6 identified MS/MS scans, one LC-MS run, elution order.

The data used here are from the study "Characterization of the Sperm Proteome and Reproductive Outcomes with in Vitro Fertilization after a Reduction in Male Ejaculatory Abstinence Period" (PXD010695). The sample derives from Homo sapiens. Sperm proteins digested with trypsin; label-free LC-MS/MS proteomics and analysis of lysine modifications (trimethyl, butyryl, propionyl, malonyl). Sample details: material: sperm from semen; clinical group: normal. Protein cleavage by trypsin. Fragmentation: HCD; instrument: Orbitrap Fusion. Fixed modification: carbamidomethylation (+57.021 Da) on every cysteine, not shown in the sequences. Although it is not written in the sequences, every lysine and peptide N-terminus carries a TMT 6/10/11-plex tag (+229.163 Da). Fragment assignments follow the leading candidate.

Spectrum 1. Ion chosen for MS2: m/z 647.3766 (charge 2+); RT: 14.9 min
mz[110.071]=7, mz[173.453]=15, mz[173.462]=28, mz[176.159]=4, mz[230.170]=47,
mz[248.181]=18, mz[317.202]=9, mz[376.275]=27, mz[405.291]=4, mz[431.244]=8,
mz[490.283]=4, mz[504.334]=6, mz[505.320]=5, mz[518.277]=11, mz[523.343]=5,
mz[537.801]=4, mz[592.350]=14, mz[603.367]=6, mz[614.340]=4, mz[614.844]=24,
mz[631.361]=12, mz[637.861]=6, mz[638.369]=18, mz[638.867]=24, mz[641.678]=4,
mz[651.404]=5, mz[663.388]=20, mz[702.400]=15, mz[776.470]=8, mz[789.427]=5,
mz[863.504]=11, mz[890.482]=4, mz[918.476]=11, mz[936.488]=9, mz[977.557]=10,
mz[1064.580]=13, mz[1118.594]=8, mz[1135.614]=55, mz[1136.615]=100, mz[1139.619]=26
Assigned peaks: 376.275 [y1]; 505.320 [y2]; 592.350 [y3]; 663.388 [y4]; 776.470 [y5]; 863.504 [y6]; 317.202 [b1]; 431.244 [b2]; 518.277 [b3]; 631.361 [b4]; 702.400 [b5]; 789.427 [b6]; 918.476 [b7]; 614.340 [b4-NH3]; 490.283 [a3]; 603.367 [a4]; 890.482 [a7]; 638.369 [precursor-H2O++]; 638.867 [precursor-NH3++]; 230.170 [whole tag]
Putative IDs:
#1 SNSLASEK (confident)
Modifications: only the fixed ones | Cleavages seen: 7 of 7 | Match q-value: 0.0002 | Protein: TBC1 domain family member 4 (TBC1D4, O60343) | Residues whose order the peaks leave open: none

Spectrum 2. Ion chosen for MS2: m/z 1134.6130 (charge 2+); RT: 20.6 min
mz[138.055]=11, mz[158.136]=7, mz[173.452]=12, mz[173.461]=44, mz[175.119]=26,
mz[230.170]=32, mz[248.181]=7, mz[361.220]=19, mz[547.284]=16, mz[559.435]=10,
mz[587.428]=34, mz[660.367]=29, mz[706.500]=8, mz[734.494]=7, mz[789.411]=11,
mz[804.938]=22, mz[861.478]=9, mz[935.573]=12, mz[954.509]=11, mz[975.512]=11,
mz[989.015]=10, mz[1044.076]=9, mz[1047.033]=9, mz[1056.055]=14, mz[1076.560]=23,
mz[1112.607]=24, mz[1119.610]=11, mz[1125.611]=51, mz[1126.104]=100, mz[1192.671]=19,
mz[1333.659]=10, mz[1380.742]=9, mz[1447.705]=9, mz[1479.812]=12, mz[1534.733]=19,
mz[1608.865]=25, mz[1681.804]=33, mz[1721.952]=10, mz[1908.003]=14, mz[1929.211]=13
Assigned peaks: 175.119 [y1]; 361.220 [y3]; 547.284 [y5]; 660.367 [y6]; 789.411 [y7]; 975.512 [y9]; 1076.560 [y10]; 1333.659 [y12]; 1447.705 [y13]; 1534.733 [y14]; 1681.804 [y15]; 587.428 [b1]; 734.494 [b2]; 935.573 [b4]; 1192.671 [b6]; 1380.742 [b8]; 1479.812 [b9]; 1608.865 [b10]; 804.938 [b10++]; 1721.952 [b11]; 861.478 [b11++]; 1908.003 [b13]; 954.509 [b13++]; 989.015 [b14-H2O++]; 559.435 [a1]; 706.500 [a2]; 1125.611 [precursor-H2O++]; 1126.104 [precursor-NH3++]; 230.170 [whole tag]
Putative IDs:
#1 KFSNQETSVEIGESVR (confident)
Modifications: only the fixed ones | Cleavages seen: 12 of 15 | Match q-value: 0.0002 | Protein: Ribose-phosphate pyrophosphokinase 2 (PRPS2, P11908) | Residues whose order the peaks leave open: Q5-E6, G12-E13, S14-V15

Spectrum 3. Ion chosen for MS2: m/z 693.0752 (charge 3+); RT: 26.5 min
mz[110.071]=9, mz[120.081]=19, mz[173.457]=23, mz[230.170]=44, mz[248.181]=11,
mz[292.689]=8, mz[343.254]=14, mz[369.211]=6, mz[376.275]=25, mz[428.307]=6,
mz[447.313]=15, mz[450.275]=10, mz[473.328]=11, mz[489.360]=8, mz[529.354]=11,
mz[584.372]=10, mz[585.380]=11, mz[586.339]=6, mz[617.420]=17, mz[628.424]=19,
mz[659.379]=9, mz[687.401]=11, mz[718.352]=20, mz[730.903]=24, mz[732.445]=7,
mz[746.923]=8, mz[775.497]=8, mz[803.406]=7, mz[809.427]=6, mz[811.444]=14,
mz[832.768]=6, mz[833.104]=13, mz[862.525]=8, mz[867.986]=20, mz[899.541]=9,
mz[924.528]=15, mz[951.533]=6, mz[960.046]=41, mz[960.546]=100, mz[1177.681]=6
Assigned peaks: 376.275 [y1]; 489.360 [y2]; 617.420 [y3]; 732.445 [y4]; 746.923 [y8++]; 811.444 [y9++]; 867.986 [y10++]; 343.254 [b1]; 585.380 [b3]; 730.903 [b8++]; 687.401 [precursor-NH3+++]; 230.170 [whole tag]
Putative IDs:
#1 LIECGWKDQLK (confident)
Modifications: only the fixed ones | Cleavages seen: 7 of 10 | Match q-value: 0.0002 | Protein: Transcription and mRNA export factor ENY2 (ENY2, Q9NPA8) | Residues whose order the peaks leave open: C4-K7

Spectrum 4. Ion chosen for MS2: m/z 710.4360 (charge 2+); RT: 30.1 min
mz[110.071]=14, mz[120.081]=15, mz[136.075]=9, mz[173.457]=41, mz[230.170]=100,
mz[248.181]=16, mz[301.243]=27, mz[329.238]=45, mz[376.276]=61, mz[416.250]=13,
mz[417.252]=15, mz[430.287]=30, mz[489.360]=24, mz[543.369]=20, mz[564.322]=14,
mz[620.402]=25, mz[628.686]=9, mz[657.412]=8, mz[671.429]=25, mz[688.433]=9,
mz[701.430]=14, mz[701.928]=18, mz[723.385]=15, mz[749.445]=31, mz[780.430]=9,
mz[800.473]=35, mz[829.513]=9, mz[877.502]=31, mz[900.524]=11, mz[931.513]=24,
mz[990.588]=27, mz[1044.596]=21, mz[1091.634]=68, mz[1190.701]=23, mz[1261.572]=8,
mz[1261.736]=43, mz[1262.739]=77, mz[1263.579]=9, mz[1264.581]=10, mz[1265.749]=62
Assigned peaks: 376.276 [y1]; 489.360 [y2]; 620.402 [y3]; 749.445 [y4]; 877.502 [y5]; 990.588 [y6]; 1091.634 [y7]; 329.238 [b1]; 430.287 [b2]; 543.369 [b3]; 671.429 [b4]; 800.473 [b5]; 931.513 [b6]; 1044.596 [b7]; 301.243 [a1]; 701.430 [precursor-H2O++]; 701.928 [precursor-NH3++]; 230.170 [whole tag]
Putative IDs:
#1 VTLQEMLK (confident)
Modifications: only the fixed ones | Cleavages seen: 7 of 7 | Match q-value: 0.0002 | Protein: Conserved oligomeric Golgi complex subunit 1 (COG1, Q8WTW3) | Residues whose order the peaks leave open: none

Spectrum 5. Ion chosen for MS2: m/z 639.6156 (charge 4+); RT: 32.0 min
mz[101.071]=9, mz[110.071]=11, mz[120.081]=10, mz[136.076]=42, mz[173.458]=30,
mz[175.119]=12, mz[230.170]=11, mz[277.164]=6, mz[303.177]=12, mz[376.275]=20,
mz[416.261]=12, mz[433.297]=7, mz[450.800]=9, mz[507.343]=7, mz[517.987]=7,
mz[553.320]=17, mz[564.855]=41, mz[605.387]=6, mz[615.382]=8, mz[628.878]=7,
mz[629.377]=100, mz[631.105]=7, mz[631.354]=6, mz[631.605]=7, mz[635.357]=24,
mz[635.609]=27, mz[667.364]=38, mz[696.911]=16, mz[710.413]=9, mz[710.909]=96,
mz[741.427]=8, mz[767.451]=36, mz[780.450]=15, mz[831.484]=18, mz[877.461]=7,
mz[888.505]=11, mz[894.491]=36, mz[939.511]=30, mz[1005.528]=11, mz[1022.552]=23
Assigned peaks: 175.119 [y1]; 303.177 [y2]; 416.261 [y3]; 553.320 [y4]; 277.164 [y4++]; 667.364 [y5]; 780.450 [y6]; 894.491 [y7]; 1022.552 [y8]; 450.800 [b4++]; 507.343 [b5++]; 564.855 [b6++]; 629.377 [b7++]; 710.909 [b8++]; 767.451 [b9++]; 831.484 [b10++]; 888.505 [b11++]; 877.461 [y7-NH3]; 1005.528 [y8-NH3]; 635.357 [precursor-NH3++++]; 101.071 [imm Q]; 110.071 [imm H]; 136.076 [imm Y]; 230.170 [whole tag]; 635.609 [precursor-NH3++++ iso1]
Putative IDs:
#1 KLAELDEYLQNLNHIQR (confident)
Modifications: only the fixed ones | Cleavages seen: 13 of 16 | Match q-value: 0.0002 | Protein: Cytoplasmic dynein 2 heavy chain 1 (DYNC2H1, Q8NCM8) | Residues whose order the peaks leave open: K1-E4

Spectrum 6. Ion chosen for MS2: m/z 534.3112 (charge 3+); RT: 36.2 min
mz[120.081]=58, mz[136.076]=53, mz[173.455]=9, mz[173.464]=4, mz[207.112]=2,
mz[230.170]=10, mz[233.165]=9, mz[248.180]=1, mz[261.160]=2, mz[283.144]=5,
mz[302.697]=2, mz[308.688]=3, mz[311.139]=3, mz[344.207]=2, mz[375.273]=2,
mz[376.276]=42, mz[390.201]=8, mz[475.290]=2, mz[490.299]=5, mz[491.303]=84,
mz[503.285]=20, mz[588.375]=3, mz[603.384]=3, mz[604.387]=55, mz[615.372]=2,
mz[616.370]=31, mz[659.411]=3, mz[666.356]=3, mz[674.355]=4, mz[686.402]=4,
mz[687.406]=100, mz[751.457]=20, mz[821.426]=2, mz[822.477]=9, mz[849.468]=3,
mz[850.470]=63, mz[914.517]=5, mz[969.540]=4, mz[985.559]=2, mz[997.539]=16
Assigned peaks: 376.276 [y1]; 491.303 [y2]; 604.387 [y3]; 302.697 [y3++]; 751.457 [y4]; 914.517 [y5]; 985.559 [y6]; 390.201 [b1]; 503.285 [b2]; 616.370 [b3]; 687.406 [b4]; 850.470 [b5]; 997.539 [b6]; 475.290 [a2]; 588.375 [a3]; 659.411 [a4]; 822.477 [a5]; 969.540 [a6]; 233.165 [int FL-CO]; 261.160 [int FL]; 283.144 [int YF-CO]; 311.139 [int YF]; 120.081 [imm F]; 136.076 [imm Y]; 230.170 [whole tag]
Putative IDs:
#1 CLLAYFLDK (confident)
Modifications: only the fixed ones | Cleavages seen: 8 of 8 | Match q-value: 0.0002 | Residues whose order the peaks leave open: none